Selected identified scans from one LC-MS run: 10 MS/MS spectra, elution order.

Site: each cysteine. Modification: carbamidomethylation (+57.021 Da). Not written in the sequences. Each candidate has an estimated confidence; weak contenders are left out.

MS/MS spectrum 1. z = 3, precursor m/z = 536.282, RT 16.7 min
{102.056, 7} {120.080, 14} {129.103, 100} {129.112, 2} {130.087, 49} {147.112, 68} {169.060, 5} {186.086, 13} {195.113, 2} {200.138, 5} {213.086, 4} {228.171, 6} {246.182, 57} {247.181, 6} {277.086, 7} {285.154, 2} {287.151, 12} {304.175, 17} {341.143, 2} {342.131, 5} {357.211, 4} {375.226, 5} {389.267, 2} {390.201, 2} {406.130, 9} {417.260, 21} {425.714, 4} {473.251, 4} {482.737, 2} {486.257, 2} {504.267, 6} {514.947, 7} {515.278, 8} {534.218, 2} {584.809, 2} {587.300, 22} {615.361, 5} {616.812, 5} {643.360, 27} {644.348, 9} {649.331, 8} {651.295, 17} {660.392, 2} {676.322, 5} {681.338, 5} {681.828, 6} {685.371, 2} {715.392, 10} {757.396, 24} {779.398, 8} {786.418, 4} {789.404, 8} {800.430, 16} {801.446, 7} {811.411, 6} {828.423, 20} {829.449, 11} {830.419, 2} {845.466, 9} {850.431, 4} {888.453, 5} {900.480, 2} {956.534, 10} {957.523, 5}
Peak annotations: 102.056 is imm(E) | 120.080 is imm(F) | 129.103 is y_1-18 | 129.112 is imm(R) | 130.087 is y_1-17 | 147.112 is y_1 | 186.086 is int. NA | 200.138 is int. AK | 228.171 is y_2-18 | 246.182 is y_2 | 277.086 is int. M[Oxidation]E | 287.151 is b_2-17 | 304.175 is b_2 | 341.143 is int. PEN | 357.211 is y_3-18 | 375.226 is y_3 | 389.267 is a_3 | 390.201 is y_6^2 | 417.260 is b_3 | 425.714 is y_7^2 | 482.737 is y_8^2 | 486.257 is y_4-18 | 504.267 is y_4 | 514.947 is precursor-64^3 | 515.278 is precursor-64^3+i | 534.218 is int. KM[Oxidation]EE | 587.300 is y_5-64 | 615.361 is a_5 | 616.812 is b_10^2 | 643.360 is b_5 | 651.295 is y_5 | 681.338 is b_11^2 | 715.392 is y_6-64 | 757.396 is b_6 | 779.398 is y_6 | 811.411 is b_7-17 | 828.423 is b_7 | 850.431 is y_7 | 900.480 is y_8-64 | 956.534 is b_8
Possible identities: {"FRLPENAKM[Oxidation]EEVK": "99%"}
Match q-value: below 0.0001 | Neutral mass: 1605.824 Da

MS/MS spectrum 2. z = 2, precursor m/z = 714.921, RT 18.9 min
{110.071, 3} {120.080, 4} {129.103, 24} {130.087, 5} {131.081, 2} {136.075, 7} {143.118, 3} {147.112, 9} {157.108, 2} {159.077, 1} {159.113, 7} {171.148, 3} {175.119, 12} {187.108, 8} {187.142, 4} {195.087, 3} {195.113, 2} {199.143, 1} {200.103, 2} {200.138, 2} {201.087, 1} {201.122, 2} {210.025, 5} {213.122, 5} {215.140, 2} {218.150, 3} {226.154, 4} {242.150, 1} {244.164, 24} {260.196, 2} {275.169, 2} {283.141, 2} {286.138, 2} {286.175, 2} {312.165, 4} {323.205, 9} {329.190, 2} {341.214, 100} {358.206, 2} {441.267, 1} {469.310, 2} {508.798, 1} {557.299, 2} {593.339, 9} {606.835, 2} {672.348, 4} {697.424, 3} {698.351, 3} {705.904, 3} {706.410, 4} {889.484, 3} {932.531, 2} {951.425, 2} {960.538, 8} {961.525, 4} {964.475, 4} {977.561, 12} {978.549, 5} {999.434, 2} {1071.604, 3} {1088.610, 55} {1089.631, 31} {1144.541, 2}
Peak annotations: 120.080 is imm(F) | 129.103 is y_1-18 | 130.087 is y_1-17 | 147.112 is y_1 | 159.113 is int. SV-28 | 187.108 is int. SV | 187.142 is int. LT-28 | 195.113 is int. PP | 200.103 is int. GAA | 200.138 is int. AK | 215.140 is int. LT | 226.154 is y_2-18 | 244.164 is y_2 | 323.205 is y_3-18 | 341.214 is y_3 | 469.310 is y_4 | 593.339 is b_12^2 | 705.904 is precursor-18^2 | 706.410 is precursor-17^2 | 889.484 is b_9 | 1071.604 is b_11-17 | 1088.610 is b_11
Possible identities: {"RLTSVFGGAAKPPK": "90%"}
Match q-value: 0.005 | Neutral mass: 1427.827 Da

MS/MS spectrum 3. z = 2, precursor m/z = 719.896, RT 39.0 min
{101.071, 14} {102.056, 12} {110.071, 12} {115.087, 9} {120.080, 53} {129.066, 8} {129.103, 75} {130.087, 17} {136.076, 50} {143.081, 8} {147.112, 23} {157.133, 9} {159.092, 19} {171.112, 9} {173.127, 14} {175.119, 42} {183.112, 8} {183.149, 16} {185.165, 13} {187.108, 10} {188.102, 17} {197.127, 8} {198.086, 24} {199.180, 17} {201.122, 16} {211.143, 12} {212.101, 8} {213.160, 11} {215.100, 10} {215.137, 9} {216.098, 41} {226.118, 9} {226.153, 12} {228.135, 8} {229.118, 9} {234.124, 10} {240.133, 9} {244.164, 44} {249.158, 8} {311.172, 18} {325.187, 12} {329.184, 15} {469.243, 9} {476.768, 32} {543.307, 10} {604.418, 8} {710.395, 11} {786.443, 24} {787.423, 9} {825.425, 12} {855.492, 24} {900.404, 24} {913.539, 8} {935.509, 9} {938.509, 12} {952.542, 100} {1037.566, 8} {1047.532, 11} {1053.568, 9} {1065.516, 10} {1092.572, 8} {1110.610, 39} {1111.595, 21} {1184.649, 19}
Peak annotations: 159.092 is imm(W) | 175.119 is y_1 | 188.102 is a_2 | 198.086 is b_2-18 | 216.098 is b_2 | 311.172 is b_3-18 | 329.184 is b_3 | 469.243 is b_5-18 | 476.768 is y_9^2 | 855.492 is y_8 | 935.509 is y_9-17 | 952.542 is y_9 | 1110.610 is y_11
Possible identities: {"NTIGTPPGGWVAIR": "90%"}
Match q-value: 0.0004 | Neutral mass: 1437.777 Da

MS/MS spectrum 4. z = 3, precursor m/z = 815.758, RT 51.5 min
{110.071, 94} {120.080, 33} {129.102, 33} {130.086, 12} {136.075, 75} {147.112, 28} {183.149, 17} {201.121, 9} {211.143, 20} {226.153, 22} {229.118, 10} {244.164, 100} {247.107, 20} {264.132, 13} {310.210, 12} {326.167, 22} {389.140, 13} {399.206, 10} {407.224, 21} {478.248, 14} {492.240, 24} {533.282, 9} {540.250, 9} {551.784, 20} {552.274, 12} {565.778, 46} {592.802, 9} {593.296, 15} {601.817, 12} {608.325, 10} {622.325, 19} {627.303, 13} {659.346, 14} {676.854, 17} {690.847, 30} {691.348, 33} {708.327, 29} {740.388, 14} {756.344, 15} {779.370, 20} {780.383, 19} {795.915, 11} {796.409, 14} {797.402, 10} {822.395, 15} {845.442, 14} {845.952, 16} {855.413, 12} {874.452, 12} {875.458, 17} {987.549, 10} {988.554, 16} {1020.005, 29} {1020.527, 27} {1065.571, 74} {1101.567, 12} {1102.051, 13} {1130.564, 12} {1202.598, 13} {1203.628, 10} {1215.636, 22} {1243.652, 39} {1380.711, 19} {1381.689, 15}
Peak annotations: 110.071 is imm(H) | 120.080 is imm(F) | 129.102 is y_1-18 | 130.086 is y_1-17 | 136.075 is imm(Y) | 147.112 is y_1 | 183.149 is int. PL-28 | 211.143 is int. PL | 226.153 is y_2-18 | 244.164 is y_2 | 310.210 is int. PLV | 399.206 is b_7^2 | 407.224 is y_3 | 492.240 is b_8^2 | 533.282 is y_9^2 | 565.778 is b_9^2 | 592.802 is y_10-18^2 | 593.296 is y_5 | 601.817 is y_10^2 | 622.325 is b_10^2 | 627.303 is b_5 | 690.847 is b_11^2 | 691.348 is b_11^2+i | 740.388 is b_6 | 756.344 is y_6 | 780.383 is b_7-17 | 795.915 is b_13^2 | 797.402 is b_7 | 845.442 is b_14^2 | 845.952 is b_14^2+i | 855.413 is y_7 | 1020.005 is b_17^2 | 1065.571 is y_9 | 1101.567 is b_18^2 | 1130.564 is b_9 | 1202.598 is y_10 | 1215.636 is a_10 | 1243.652 is b_10 | 1380.711 is b_11
Possible identities: {"ARDFHIGWFIHPLVYGEYPK": "99%"}
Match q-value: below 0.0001 | Neutral mass: 2444.252 Da

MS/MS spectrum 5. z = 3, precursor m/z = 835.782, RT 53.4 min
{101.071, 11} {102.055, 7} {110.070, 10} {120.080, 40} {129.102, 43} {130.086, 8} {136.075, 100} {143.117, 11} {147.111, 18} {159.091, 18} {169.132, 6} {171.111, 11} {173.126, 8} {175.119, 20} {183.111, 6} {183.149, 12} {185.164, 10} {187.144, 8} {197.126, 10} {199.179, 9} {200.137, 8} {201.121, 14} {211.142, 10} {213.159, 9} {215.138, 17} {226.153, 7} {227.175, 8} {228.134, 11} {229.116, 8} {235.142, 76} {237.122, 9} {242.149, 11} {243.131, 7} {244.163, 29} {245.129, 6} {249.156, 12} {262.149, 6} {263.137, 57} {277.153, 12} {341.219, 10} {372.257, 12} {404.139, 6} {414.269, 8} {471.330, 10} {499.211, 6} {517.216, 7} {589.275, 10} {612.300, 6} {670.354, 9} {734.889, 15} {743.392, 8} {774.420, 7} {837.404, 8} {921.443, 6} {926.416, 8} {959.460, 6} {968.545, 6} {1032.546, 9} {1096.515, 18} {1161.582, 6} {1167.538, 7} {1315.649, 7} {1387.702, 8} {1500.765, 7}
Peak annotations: 101.071 is imm(Q) | 129.102 is y_1-18 | 130.086 is y_1-17 | 136.075 is imm(Y) | 147.111 is y_1 | 226.153 is y_2-18 | 235.142 is a_2 | 244.163 is y_2 | 245.129 is b_2-18 | 263.137 is b_2 | 341.219 is y_6-18^2 | 372.257 is y_3 | 404.139 is int. SSND | 471.330 is y_4 | 1032.546 is y_9 | 1387.702 is y_12
Possible identities: {"VYLSSNDLLLNLQAM[Oxidation]DLDVKPK": "90%"}
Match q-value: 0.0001 | Neutral mass: 2504.324 Da

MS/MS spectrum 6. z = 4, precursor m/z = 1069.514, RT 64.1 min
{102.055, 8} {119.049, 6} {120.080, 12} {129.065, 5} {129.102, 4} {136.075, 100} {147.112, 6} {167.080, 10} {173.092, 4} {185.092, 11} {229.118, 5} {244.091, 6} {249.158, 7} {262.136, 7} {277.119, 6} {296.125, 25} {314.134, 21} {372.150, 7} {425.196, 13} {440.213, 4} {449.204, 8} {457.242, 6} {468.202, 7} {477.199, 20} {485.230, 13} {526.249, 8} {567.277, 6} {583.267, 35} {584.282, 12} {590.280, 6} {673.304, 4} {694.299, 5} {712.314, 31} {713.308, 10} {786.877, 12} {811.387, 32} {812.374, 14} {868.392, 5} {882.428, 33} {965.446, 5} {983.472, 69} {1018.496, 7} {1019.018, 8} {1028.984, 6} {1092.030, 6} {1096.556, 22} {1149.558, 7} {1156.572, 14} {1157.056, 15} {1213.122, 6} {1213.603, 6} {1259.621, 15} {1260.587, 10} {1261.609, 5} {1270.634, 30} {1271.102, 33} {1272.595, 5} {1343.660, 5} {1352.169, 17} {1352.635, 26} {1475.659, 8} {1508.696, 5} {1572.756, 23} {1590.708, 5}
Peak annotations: 102.055 is imm(E) | 120.080 is imm(F) | 129.065 is b_2 | 129.102 is y_1-18 | 136.075 is imm(Y) | 147.112 is y_1 | 167.080 is int. PS-18 | 173.092 is int. TA | 185.092 is int. PS | 229.118 is int. ID | 244.091 is int. EN | 262.136 is y_2 | 277.119 is int. FE | 296.125 is int. PSE-18 | 314.134 is int. PSE | 372.150 is b_4 | 425.196 is y_3 | 457.242 is a_5 | 468.202 is b_5-17 | 477.199 is int. YPSE | 485.230 is b_5 | 526.249 is y_4 | 567.277 is b_6-17 | 583.267 is y_5 | 590.280 is int. PSEYI | 694.299 is y_6-18 | 712.314 is y_6 | 786.877 is y_14^2 | 811.387 is y_7 | 868.392 is y_15^2 | 882.428 is y_8 | 965.446 is y_9-18 | 983.472 is y_9 | 1018.496 is b_20^2 | 1092.030 is b_21^2 | 1096.556 is y_10 | 1149.558 is b_12 | 1156.572 is b_22^2 | 1213.122 is b_23^2 | 1259.621 is y_11 | 1261.609 is b_24-18^2 | 1270.634 is b_24^2 | 1343.660 is b_25-17^2 | 1352.169 is b_25^2 | 1508.696 is b_28^2 | 1572.756 is y_14
Possible identities: {"GAENIVGGEHGKPTLLGFEEFEIDYPSEYITAVEGTYDK": "99%"}
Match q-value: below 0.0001 | Neutral mass: 4274.027 Da

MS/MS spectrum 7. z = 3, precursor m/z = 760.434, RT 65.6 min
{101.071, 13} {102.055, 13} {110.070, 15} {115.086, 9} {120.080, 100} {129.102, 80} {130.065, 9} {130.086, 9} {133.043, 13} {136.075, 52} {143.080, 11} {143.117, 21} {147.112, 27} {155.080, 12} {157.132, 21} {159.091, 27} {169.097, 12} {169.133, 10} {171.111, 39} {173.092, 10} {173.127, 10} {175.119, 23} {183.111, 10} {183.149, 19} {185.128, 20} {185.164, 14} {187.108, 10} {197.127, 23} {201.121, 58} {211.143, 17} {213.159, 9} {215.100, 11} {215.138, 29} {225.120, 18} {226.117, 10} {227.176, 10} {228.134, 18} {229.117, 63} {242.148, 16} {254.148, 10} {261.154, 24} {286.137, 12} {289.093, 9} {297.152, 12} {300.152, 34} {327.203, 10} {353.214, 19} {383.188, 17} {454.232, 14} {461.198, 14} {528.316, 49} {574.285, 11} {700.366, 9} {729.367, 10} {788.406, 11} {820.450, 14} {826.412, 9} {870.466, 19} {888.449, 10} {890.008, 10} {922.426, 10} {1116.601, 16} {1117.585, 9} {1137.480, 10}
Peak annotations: 129.102 is y_1-18 | 130.086 is y_1-17 | 133.043 is imm(C(cam)) | 143.117 is a_2 | 147.112 is y_1 | 171.111 is b_2 | 242.148 is b_3 | 261.154 is y_2 | 528.316 is y_5 | 700.366 is y_7 | 729.367 is b_7 | 870.466 is y_9 | 890.008 is y_18^2
Possible identities: {"LGACVDLLGGLVKIGLGDPAVNK": "90%"}
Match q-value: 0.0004 | Neutral mass: 2278.280 Da

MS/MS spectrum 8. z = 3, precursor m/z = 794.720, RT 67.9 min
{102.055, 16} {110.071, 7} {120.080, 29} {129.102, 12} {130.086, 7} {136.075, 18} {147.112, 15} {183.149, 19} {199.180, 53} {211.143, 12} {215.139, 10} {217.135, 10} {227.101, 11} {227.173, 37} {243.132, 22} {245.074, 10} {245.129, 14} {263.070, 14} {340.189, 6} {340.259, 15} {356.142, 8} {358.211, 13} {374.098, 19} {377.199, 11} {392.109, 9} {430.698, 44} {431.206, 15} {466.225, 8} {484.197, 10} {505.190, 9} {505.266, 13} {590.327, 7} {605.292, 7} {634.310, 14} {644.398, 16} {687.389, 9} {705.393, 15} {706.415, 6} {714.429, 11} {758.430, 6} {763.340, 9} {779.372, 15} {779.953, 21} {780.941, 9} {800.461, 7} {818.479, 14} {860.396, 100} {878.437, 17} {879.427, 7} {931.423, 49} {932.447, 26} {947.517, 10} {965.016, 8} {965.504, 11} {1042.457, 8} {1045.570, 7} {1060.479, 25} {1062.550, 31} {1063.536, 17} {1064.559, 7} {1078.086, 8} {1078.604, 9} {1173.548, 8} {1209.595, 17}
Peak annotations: 102.055 is imm(E) | 120.080 is imm(F) | 129.102 is y_1-18 | 130.086 is y_1-17 | 147.112 is y_1 | 183.149 is int. PI-28 | 199.180 is int. IL-28 | 211.143 is int. PI | 215.139 is int. LE-28 | 217.135 is a_2 | 227.101 is int. PE | 227.173 is int. IL | 243.132 is int. LE | 245.074 is int. ED | 245.129 is b_2 | 263.070 is int. DM[Oxidation] | 356.142 is int. PEE | 358.211 is b_3 | 374.098 is int. EDM[Oxidation]-18 | 377.199 is y_3 | 392.109 is int. EDM[Oxidation] | 430.698 is y_7^2 | 466.225 is y_8^2 | 505.190 is int. LEDM[Oxidation] | 505.266 is y_4 | 634.310 is y_5 | 687.389 is b_6-18 | 705.393 is b_6 | 763.340 is y_6 | 800.461 is b_7-18 | 818.479 is b_7 | 860.396 is y_7 | 931.423 is y_8 | 947.517 is b_8 | 1042.457 is y_9-18 | 1060.479 is y_9 | 1062.550 is b_9 | 1173.548 is y_10 | 1209.595 is b_10
Possible identities: {"FPIFSILEDM[Oxidation]LEAPEEQTEK": "99%"}
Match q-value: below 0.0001 | Neutral mass: 2381.138 Da

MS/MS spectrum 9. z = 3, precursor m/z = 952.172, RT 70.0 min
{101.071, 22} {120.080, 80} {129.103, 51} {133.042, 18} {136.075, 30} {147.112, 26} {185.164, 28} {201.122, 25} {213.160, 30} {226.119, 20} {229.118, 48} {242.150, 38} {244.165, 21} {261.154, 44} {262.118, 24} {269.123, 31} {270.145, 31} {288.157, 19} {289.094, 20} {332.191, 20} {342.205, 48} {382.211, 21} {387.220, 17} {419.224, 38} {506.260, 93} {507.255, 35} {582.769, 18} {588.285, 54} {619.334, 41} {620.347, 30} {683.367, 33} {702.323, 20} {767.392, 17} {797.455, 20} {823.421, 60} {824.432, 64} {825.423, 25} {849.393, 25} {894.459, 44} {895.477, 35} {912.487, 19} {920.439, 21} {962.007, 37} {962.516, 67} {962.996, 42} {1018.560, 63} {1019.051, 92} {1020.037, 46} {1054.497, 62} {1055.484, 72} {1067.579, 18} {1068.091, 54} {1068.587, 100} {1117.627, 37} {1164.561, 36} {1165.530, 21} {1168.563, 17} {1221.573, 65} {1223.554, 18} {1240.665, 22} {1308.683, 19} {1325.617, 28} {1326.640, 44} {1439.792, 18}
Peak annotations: 120.080 is imm(F) | 129.103 is y_1-18 | 133.042 is imm(C(cam)) | 136.075 is imm(Y) | 147.112 is y_1 | 244.165 is y_2 | 270.145 is b_3-18 | 288.157 is b_3 | 387.220 is b_4 | 582.769 is y_10^2 | 588.285 is y_5 | 702.323 is y_6 | 849.393 is y_7 | 920.439 is y_8 | 1068.091 is b_20-18^2 | 1068.587 is b_20-17^2 | 1164.561 is y_10 | 1221.573 is y_11
Possible identities: {"STVVVNKLVYGLFNVGPFAFNPSCPK": "90%"}
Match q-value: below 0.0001 | Neutral mass: 2853.494 Da

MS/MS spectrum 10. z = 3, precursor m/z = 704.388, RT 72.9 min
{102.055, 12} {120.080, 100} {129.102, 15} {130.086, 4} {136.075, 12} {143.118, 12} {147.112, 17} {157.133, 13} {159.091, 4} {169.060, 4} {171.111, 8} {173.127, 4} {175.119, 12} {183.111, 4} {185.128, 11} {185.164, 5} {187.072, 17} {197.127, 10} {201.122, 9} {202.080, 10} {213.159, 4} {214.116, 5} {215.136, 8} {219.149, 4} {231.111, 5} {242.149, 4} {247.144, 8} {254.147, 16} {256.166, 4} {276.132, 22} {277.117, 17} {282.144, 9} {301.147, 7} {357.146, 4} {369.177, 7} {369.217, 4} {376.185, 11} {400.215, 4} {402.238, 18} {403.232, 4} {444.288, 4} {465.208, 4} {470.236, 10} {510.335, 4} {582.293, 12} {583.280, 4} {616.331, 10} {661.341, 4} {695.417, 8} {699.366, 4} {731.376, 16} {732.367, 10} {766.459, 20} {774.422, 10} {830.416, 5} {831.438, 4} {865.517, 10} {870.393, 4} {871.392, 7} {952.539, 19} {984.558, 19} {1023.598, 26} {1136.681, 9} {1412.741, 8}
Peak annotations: 102.055 is a_1 | 120.080 is imm(F) | 129.102 is y_1-18 | 130.086 is y_1-17 | 143.118 is int. GL-28 | 147.112 is y_1 | 157.133 is int. IA-28 | 169.060 is b_2-18 | 171.111 is int. GL | 173.127 is int. LS-28 | 183.111 is int. LS-18 | 185.128 is int. IA | 187.072 is b_2 | 201.122 is int. LS | 202.080 is int. SN | 214.116 is int. NV | 219.149 is int. VF-28 | 247.144 is int. VF | 277.117 is int. FE | 282.144 is b_3-18 | 301.147 is int. SNV | 369.177 is b_4-18 | 376.185 is int. VFE | 400.215 is int. SNVV | 510.335 is y_4 | 582.293 is b_6-18 | 583.280 is b_6-17 | 695.417 is y_6 | 699.366 is b_7 | 766.459 is y_7 | 865.517 is y_8 | 952.539 is y_9 | 1023.598 is y_10 | 1136.681 is y_11
Possible identities: {"EGLSNVVFEIASVANAHLLK": "99%"}
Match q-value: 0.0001 | Neutral mass: 2110.142 Da

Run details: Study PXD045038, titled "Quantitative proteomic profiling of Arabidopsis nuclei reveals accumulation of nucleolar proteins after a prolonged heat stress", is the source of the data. Species sampled: Arabidopsis thaliana. The study asks how heat stress changes the nuclear proteome of Arabidopsis seedlings. Nuclei were isolated from 15-day-old Col-0 seedlings at 22 °C, after 37 °C for 4 h or 24 h, and after 24 h recovery at 22 °C, with three biological replicates each, and analysed by label-free quantification. Protein digestion was performed with trypsin. The instrument used was Q Exactive Plus.